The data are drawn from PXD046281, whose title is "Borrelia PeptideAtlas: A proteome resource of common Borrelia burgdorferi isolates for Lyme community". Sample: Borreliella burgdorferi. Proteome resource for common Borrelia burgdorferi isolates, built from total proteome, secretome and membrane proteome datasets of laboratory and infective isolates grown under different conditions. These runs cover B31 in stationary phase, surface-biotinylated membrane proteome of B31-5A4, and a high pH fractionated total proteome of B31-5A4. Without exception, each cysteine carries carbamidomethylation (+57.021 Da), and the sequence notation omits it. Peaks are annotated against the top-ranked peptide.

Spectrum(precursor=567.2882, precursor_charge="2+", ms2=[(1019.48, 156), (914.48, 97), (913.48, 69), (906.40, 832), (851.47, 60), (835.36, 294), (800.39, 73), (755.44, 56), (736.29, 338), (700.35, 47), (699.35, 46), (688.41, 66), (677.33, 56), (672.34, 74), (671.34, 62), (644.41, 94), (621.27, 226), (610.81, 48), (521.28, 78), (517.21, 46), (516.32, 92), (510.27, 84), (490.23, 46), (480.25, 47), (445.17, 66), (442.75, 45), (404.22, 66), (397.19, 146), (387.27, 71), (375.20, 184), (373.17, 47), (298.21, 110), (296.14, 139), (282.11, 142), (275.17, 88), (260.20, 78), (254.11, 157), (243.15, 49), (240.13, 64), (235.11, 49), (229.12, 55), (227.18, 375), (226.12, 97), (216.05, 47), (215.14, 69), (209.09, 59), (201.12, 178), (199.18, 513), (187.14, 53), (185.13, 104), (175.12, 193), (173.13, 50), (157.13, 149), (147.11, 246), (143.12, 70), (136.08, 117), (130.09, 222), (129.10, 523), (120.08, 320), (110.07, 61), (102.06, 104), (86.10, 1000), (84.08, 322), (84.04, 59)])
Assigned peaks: nothing assigned
Interpretation: unknown